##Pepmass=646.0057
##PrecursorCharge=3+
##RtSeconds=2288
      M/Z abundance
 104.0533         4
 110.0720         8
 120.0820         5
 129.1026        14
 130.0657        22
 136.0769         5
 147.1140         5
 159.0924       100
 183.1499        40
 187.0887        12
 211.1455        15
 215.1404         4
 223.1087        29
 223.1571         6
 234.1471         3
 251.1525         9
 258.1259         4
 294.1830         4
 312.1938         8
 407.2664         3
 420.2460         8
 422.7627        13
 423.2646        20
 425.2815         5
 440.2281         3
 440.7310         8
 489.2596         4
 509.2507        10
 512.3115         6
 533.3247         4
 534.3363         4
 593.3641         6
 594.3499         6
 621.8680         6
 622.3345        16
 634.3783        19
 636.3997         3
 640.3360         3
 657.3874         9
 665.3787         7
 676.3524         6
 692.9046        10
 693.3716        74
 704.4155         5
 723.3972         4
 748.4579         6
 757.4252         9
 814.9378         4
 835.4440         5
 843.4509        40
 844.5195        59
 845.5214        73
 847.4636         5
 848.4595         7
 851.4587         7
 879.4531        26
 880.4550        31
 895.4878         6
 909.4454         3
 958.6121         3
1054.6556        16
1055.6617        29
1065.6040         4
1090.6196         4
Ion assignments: immonium Y at 136.0769, a2 at 223.1087, y5++ at 294.1830, y11++ at 621.8680, y12++ at 657.3874, y13++ at 692.9046, y14++ at 757.4252, y15++ at 814.9378, y16++ at 843.4509
Top candidate: SYGDEAALESRVAEILGR
Estimated probability: 90%
Monoisotopic mass: 1934.9698 Da
Mass error: +13.2 ppm
Backbone bonds with an ion: 7 of 17
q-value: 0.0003
Protein: Histidinol dehydrogenase (hisD, A0A8S0X6C4)
Position in protein: 18-35
Another precursor seems to contribute: HLSNGLAWPIPITLSVSK, 3+, precursor 645.04. Ions: y1 at 147.1140, y2 at 234.1471, b2 at 251.1525, y4 at 420.2460, b5 at 509.2507, b6 at 622.3345, y6 at 634.3783, b7 at 693.3716, y8 at 844.5195, b8 at 879.4531, y10 at 1054.6556

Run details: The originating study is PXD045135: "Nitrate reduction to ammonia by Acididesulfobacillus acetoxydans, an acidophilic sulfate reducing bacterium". Sample species: Acididesulfobacillus acetoxydans. Recorded for this sample: strain: DSM 29876; material: cells; medium: anoxic basal medium with glycerol and yeast extract; time: mid-exponential phase; treatment: sulfate as electron acceptor (20 mM sulfate). Proteolysis was carried out with trypsin. Setup: Orbitrap Exploris 480, HCD.